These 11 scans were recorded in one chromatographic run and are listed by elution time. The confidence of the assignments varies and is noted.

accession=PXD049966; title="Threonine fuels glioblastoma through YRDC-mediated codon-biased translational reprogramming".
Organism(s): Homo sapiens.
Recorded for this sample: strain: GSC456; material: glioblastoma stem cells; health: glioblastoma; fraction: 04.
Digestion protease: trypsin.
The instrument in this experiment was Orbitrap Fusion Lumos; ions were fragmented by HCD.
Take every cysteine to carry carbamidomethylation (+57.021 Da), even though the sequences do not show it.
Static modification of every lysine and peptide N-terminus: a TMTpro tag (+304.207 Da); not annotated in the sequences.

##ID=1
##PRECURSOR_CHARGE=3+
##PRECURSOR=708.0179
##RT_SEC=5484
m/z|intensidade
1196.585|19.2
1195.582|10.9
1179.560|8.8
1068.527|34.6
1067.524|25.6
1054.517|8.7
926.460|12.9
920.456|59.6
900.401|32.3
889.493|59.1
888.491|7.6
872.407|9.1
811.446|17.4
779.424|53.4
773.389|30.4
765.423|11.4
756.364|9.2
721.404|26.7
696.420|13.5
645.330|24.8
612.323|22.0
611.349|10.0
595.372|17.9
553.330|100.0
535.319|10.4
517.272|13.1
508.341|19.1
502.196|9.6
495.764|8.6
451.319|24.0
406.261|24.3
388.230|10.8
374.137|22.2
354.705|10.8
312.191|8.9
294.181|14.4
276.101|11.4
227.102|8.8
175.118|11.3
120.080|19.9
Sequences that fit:
- TFPEM[Oxidation]QFFQQENVR at M+1 (very strong)
Modified residues: oxidation on M5
Labelled peaks: y1 at 175.118, y3 at 388.230, y4 at 517.272, y5 at 645.330, y6 at 773.389, y7 at 920.456, y8 at 1067.524, y9 at 1195.582, b1 at 406.261, b2 at 553.330, b4 at 779.424, b5 at 926.460, b6 at 1054.517, y6-NH3 at 756.364, b2-H2O at 535.319, int. PE at 227.102, int. M[Oxidation]Q at 276.101, int. PEM[Oxidation] at 374.137, int. PEM[Oxidation]Q at 502.196, Imm-F at 120.080, y8 M+1 at 1068.527, y9 M+1 at 1196.585

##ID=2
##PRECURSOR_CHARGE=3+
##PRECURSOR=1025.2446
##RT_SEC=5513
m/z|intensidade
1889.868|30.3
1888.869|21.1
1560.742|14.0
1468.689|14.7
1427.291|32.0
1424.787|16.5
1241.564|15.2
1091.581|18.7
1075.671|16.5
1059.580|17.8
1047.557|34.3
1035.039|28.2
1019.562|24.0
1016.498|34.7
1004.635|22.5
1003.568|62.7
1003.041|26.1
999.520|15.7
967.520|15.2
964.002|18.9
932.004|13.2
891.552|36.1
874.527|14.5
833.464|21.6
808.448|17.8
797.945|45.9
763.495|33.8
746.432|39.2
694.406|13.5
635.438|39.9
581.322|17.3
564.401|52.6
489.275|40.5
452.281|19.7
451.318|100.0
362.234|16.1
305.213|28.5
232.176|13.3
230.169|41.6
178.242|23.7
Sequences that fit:
- GLGVDSVDKDAM[Oxidation]NAAIQQAIK at M+1 (very strong)
Modified residues: oxidation on M12
Labelled peaks: y1 at 451.318, y2 at 564.401, y3 at 635.438, y4 at 763.495, y5 at 891.552, y6 at 1004.635, y7 at 1075.671, b1 at 362.234, b5 at 746.432, b6 at 833.464, b8 at 1047.557, b10²⁺ at 797.945, b13²⁺ at 964.002, b14²⁺ at 999.520, b15²⁺ at 1035.039, b16²⁺ at 1091.581, y5-NH3 at 874.527, a8 at 1019.562, p-CH4SO³⁺ at 1003.568, intact tag at 305.213

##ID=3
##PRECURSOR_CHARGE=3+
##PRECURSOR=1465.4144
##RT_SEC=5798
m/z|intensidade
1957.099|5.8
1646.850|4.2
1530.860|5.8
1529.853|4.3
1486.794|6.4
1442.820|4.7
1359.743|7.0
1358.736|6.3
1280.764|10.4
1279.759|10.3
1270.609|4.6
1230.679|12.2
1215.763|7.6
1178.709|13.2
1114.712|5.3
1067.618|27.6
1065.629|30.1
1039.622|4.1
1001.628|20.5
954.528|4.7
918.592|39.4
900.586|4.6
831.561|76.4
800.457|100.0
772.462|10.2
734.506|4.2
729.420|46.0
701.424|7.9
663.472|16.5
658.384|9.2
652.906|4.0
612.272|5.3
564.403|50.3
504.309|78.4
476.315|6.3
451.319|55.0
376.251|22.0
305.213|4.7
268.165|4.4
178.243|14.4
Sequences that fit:
- AQPGAAPGIYQQSAEASSSQGTAANSQSYTIM[Oxidation]SPAVLK at M+2 (strong)
Modified residues: oxidation on M32
Labelled peaks: y1 at 451.319, y2 at 564.403, y3 at 663.472, y4 at 734.506, y5 at 831.561, y6 at 918.592, y7 at 1065.629, y8 at 1178.709, y9 at 1279.759, y10 at 1442.820, y11 at 1529.853, b1 at 376.251, b2 at 504.309, b4 at 658.384, b5 at 729.420, b6 at 800.457, b8 at 954.528, b9 at 1067.618, b10 at 1230.679, b11 at 1358.736, b12 at 1486.794, y6-H2O at 900.586, y7-CH4SO at 1001.628, y8-CH4SO at 1114.712, y9-CH4SO at 1215.763, a2 at 476.315, a5 at 701.424, a6 at 772.462, a9 at 1039.622, int. PGI at 268.165, intact tag at 305.213, y9 M+1 at 1280.764, b11 M+1 at 1359.743, y11 M+1 at 1530.860

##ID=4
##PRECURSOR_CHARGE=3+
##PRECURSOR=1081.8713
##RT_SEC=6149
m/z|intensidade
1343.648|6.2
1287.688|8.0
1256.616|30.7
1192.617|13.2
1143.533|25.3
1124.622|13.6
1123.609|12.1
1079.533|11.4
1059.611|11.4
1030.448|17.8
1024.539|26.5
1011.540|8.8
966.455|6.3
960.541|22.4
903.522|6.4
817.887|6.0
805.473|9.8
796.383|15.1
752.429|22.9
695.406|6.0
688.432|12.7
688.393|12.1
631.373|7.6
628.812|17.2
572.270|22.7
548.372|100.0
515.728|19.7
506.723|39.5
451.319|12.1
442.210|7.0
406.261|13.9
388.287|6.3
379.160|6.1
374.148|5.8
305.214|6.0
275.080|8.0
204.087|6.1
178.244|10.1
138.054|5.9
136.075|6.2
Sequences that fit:
- SQMESM[Dioxidation]LISGYALNCVVGSQGM[Oxidation]PK (very weak)
- SQM[Dioxidation]ESMLISGYALNCVVGSQGM[Oxidation]PK (very weak)
The peaks do not settle the modification site.
Labelled peaks (best match): y1 at 451.319, y2 at 548.372, y3 at 695.406, y4 at 752.429, y7 at 1024.539, y8 at 1123.609, b6 at 1030.448, b7 at 1143.533, b8 at 1256.616, b9 at 1343.648, y4-CH4SO at 688.432, y6-CH4SO at 903.522, y7-CH4SO at 960.541, y8-CH4SO at 1059.611, int. NC at 275.080, int. NCV at 374.148, int. SGYA at 379.160, Imm-Y at 136.075, intact tag at 305.214, y8 M+1 at 1124.622

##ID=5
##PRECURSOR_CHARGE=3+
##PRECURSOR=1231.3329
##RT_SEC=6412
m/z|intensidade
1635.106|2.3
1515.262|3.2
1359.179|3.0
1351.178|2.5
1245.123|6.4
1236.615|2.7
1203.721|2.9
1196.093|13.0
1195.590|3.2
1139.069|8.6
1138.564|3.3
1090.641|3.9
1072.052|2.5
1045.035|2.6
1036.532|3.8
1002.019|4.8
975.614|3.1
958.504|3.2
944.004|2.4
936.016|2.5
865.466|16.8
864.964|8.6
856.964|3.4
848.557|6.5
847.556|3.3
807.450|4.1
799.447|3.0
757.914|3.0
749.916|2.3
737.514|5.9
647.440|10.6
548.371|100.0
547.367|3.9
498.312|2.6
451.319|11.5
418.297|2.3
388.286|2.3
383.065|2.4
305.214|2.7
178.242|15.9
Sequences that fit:
- KAEGSTGTSSVDWSSADN[Deamidated]VLDGASLVPK (weak)
- KAEGSTGTSSVDWSSADNVLDGASLVPK at M+1 (weak)
A deamidated peptide is hard to tell from a heavier isotope of the unmodified one.
Labelled peaks (best match): y1 at 451.319, y2 at 548.371, y3 at 647.440, y5 at 847.556, y7 at 975.614, y8 at 1090.641, y9 at 1203.721, b1 at 737.514, b10²⁺ at 757.914, b11²⁺ at 807.450, b12²⁺ at 864.964, b15²⁺ at 1045.035, b18²⁺ at 1195.590, b19²⁺ at 1245.123, b21²⁺ at 1359.179, b15-NH3²⁺ at 1036.532, intact tag at 305.214, b12²⁺ M+1 at 865.466

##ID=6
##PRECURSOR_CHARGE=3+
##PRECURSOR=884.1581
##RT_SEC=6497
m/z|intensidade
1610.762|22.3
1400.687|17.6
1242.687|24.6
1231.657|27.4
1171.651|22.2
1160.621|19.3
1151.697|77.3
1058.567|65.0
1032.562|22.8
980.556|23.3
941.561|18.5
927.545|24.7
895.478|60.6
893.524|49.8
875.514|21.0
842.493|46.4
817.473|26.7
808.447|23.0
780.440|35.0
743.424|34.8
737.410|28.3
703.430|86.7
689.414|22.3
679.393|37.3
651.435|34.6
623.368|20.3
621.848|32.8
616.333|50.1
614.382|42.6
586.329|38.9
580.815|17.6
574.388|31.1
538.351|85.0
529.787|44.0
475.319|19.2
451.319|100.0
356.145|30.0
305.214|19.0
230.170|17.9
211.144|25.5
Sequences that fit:
- SSTVTLSM[Oxidation]SADVPLVVEYK (very strong)
Modified residues: oxidation on M8
Cleavage: one end was not made by the enzyme
Labelled peaks: y1 at 451.319, y2 at 614.382, y3 at 743.424, y4 at 842.493, y5 at 941.561, y7 at 1151.697, b4 at 679.393, b5 at 780.440, b6 at 893.524, b7 at 980.556, b11 at 1400.687, b6-H2O at 875.514, intact tag at 305.214
Likely interfering peptide: PVTTPEEIAQVATISANGDK, charge 3, m/z 883.82; its peaks: y3 at 623.368, b4 at 703.430, y4 at 737.410, y5 at 808.447, y6 at 895.478, b7 at 1058.567, b8 at 1171.651, b9 at 1242.687

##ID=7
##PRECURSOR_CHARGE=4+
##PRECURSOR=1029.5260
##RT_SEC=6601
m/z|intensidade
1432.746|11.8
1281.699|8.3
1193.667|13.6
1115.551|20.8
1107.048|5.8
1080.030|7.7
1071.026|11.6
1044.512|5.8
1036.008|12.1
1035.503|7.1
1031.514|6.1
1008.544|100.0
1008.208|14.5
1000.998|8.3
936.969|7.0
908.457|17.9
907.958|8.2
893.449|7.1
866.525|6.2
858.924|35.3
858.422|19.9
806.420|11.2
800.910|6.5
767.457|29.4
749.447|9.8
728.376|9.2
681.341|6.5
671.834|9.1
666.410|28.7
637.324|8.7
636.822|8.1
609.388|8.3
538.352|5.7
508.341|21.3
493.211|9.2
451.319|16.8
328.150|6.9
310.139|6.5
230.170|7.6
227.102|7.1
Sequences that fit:
- GISEDSHLESLQDVGQSAAPTFM[Oxidation]ISPETVTGTGK at M+1 (moderate)
- GISEDSHLESLQDVGQ[Deamidated]SAAPTFM[Oxidation]ISPETVTGTGK (very weak)
A deamidated peptide is hard to tell from a heavier isotope of the unmodified one.
Labelled peaks (best match): y1 at 451.319, y2 at 508.341, y3 at 609.388, y4 at 666.410, y5 at 767.457, y6 at 866.525, y9 at 1193.667, b5 at 806.420, b6 at 893.449, b9²⁺ at 636.822, b12²⁺ at 800.910, b13²⁺ at 858.422, b14²⁺ at 907.958, y5-H2O at 749.447, b17-NH3²⁺ at 1035.503, b18-NH3²⁺ at 1071.026, int. PET-H2O at 310.139, int. PET at 328.150, int. PTFM[Oxidation] at 493.211, b9²⁺ M+1 at 637.324, b13²⁺ M+1 at 858.924, b14²⁺ M+1 at 908.457, b17-NH3²⁺ M+1 at 1036.008

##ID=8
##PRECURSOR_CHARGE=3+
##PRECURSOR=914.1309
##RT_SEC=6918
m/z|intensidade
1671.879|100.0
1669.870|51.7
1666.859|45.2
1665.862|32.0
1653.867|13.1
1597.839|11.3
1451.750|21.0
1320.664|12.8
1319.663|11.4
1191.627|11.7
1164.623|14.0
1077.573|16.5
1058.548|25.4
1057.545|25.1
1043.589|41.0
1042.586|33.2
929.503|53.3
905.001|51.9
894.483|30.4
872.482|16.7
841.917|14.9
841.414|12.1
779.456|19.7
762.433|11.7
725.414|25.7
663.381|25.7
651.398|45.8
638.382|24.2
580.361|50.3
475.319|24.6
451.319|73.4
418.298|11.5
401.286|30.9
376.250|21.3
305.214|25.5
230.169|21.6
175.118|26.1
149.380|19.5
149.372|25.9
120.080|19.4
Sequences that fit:
- GIYSFGLM[Oxidation]ETNFYDQAEK at M+3 (very strong)
Modified residues: oxidation on M8
Labelled peaks: y1 at 451.319, y2 at 580.361, y3 at 651.398, y4 at 779.456, y5 at 894.483, y6 at 1057.545, b2 at 475.319, b3 at 638.382, b4 at 725.414, b5 at 872.482, b6 at 929.503, b7 at 1042.586, y4-NH3 at 762.433, Imm-F at 120.080, intact tag at 305.214, b7 M+1 at 1043.589, y6 M+1 at 1058.548

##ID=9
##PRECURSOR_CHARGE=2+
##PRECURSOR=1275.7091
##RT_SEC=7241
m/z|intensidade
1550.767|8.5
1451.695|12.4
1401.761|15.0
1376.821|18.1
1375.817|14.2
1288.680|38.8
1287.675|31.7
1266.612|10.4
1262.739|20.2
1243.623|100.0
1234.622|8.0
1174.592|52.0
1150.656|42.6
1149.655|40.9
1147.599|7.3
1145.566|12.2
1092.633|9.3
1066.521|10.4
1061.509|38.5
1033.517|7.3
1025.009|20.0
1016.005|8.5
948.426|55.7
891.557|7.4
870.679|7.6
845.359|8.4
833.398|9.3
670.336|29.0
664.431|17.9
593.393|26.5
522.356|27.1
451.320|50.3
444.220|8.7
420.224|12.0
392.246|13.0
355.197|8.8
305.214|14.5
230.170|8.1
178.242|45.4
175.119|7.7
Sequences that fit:
- SYDYDLIIIGGGSGGLAAAK at M+1 (very strong)
Modified residues: only the fixed ones
Labelled peaks: y1 at 451.320, y2 at 522.356, y3 at 593.393, y4 at 664.431, y7 at 891.557, y10 at 1092.633, y11 at 1149.655, y12 at 1262.739, y13 at 1375.817, b1 at 392.246, b3 at 670.336, b4 at 833.398, b5 at 948.426, b6 at 1061.509, b7 at 1174.592, b8 at 1287.675, a6 at 1033.517, intact tag at 305.214, y11 M+1 at 1150.656, b8 M+1 at 1288.680, y13 M+1 at 1376.821

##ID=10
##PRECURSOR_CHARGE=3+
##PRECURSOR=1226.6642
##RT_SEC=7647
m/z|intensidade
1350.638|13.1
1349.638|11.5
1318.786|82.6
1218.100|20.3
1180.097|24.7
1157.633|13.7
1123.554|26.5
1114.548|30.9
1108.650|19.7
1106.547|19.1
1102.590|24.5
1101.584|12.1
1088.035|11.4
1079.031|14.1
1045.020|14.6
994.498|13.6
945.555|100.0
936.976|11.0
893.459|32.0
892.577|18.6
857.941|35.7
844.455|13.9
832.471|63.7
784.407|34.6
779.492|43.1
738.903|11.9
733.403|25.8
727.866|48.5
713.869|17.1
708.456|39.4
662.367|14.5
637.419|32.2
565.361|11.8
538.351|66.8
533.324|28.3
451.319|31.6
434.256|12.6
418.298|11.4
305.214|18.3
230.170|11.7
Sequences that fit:
- EVEAVIPDHCIFASNTSALPISEIAAVSK at M+1 (very strong)
Modified residues: only the fixed ones
Labelled peaks: y1 at 451.319, y2 at 538.351, y3 at 637.419, y4 at 708.456, y5 at 779.492, y6 at 892.577, y8 at 1108.650, y10 at 1318.786, b1 at 434.256, b2 at 533.324, b3 at 662.367, b4 at 733.403, b5 at 832.471, b6 at 945.555, b8 at 1157.633, b10²⁺ at 727.866, b11²⁺ at 784.407, b12²⁺ at 857.941, b13²⁺ at 893.459, b14²⁺ at 936.976, b17²⁺ at 1088.035, b18²⁺ at 1123.554, b19²⁺ at 1180.097, b17-H2O²⁺ at 1079.031, b18-H2O²⁺ at 1114.548, intact tag at 305.214

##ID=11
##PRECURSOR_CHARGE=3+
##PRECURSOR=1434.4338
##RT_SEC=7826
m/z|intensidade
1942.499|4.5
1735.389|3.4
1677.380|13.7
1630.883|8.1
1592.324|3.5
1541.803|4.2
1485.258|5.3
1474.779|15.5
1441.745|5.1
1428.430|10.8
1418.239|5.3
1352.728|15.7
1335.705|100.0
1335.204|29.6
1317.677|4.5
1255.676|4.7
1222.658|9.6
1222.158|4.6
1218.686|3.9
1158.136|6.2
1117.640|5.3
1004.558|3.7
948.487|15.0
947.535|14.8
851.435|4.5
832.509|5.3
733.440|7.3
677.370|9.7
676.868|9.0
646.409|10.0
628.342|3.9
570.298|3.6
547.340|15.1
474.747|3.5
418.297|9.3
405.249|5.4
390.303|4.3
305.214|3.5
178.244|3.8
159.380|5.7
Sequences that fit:
- LEVSVDGLTLSPDPEERPGAEGAPLLPPPLPPPSPPGSGR at M+2 (strong)
Modified residues: only the fixed ones
Labelled peaks: y6 at 570.298, y9 at 851.435, y10 at 948.487, y10²⁺ at 474.747, y13 at 1255.676, y13²⁺ at 628.342, y14 at 1352.728, y14²⁺ at 676.868, y25²⁺ at 1222.158, y27²⁺ at 1335.204, b1 at 418.297, b2 at 547.340, b3 at 646.409, b4 at 733.440, b5 at 832.509, b6 at 947.535, b7 at 1004.558, b8 at 1117.640, b9 at 1218.686, b13 at 1630.883, y14-NH3 at 1335.705, a1 at 390.303, int. LPPP at 405.249, intact tag at 305.214, y14²⁺ M+1 at 677.370, y25²⁺ M+1 at 1222.658